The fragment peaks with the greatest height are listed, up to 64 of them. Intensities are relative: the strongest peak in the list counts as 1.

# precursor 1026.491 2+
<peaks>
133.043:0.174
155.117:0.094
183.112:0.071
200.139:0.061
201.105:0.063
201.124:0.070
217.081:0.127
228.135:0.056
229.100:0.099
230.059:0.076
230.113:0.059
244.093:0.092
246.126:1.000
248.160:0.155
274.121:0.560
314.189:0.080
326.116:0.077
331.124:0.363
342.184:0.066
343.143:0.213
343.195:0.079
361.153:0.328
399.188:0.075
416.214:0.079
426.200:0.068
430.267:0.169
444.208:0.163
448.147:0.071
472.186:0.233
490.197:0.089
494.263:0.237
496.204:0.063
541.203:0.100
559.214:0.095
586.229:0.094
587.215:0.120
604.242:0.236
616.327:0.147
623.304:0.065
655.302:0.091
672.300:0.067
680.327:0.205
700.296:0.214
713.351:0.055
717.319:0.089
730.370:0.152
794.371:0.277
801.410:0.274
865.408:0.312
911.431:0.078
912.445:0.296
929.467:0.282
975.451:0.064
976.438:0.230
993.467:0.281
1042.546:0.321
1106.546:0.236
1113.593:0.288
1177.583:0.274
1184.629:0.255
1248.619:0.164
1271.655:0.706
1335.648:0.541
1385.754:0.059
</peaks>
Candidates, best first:
1. C(cam)LSENISAAIQANGEM(ox)VTK (very high, 99%)
Chemical formula: C83H142N24O32S2
Cleavages seen: 15 of 18
Order not shown by the fragments: C1-L2, M16-V17, T18-K19
Fragment assignments:
<peaks>
133.043:0.174 "a1+"
155.117:0.094 "unknown"
183.112:0.071 "int(LS-H2O)"
200.139:0.061 "int(NI-CO)"
201.105:0.063 "unknown"
201.124:0.070 "int(LS)"
217.081:0.127 "int(SE)"
228.135:0.056 "int(NI)"
229.100:0.099 "unknown"
230.059:0.076 "unknown"
230.113:0.059 "int(SAA)"
244.093:0.092 "int(EN)"
246.126:1.000 "a2+"
248.160:0.155 "y2+"
274.121:0.560 "b2+"
314.189:0.080 "unknown"
326.116:0.077 "unknown"
331.124:0.363 "int(SEN)"
342.184:0.066 "unknown"
343.143:0.213 "b3-H2O+"
343.195:0.079 "int(ISAA)"
361.153:0.328 "b3+"
399.188:0.075 "unknown"
416.214:0.079 "unknown"
426.200:0.068 "unknown"
430.267:0.169 "y4-CH4SO+"
444.208:0.163 "int(LSEN)"
448.147:0.071 "int(NGEM(ox))"
472.186:0.233 "b4-H2O+"
490.197:0.089 "b4+"
494.263:0.237 "y4+"
496.204:0.063 "unknown"
541.203:0.100 "unknown"
559.214:0.095 "unknown"
586.229:0.094 "b5-H2O+"
587.215:0.120 "b5-NH3+"
604.242:0.236 "b5+"
616.327:0.147 "y6-CH4SO+"
623.304:0.065 "y5+"
655.302:0.091 "unknown"
672.300:0.067 "unknown"
680.327:0.205 "y6+"
700.296:0.214 "b6-NH3+"
713.351:0.055 "unknown"
717.319:0.089 "b6+"
730.370:0.152 "y7-CH4SO+"
794.371:0.277 "y7+"
801.410:0.274 "y8-CH4SO+"
865.408:0.312 "y8+"
911.431:0.078 "unknown"
912.445:0.296 "unknown"
929.467:0.282 "y9-CH4SO+"
975.451:0.064 "y9-H2O+"
976.438:0.230 "y9-NH3+"
993.467:0.281 "y9+"
1042.546:0.321 "y10-CH4SO+"
1106.546:0.236 "y10+"
1113.593:0.288 "y11-CH4SO+"
1177.583:0.274 "y11+"
1184.629:0.255 "y12-CH4SO+"
1248.619:0.164 "y12+"
1271.655:0.706 "y13-CH4SO+"
1335.648:0.541 "y13+"
1385.754:0.059 "unknown"
</peaks>

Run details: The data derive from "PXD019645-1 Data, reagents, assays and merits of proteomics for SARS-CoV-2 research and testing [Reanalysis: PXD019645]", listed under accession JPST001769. Cell line proteomes, likely fractionated for deep coverage and in part stable isotope labelled; LC-MS/MS on Orbitrap Fusion Lumos; reprocessed with MaxQuant. The peptides result from digestion with trypsin. Tandem mass spectra were obtained on Orbitrap Fusion Lumos.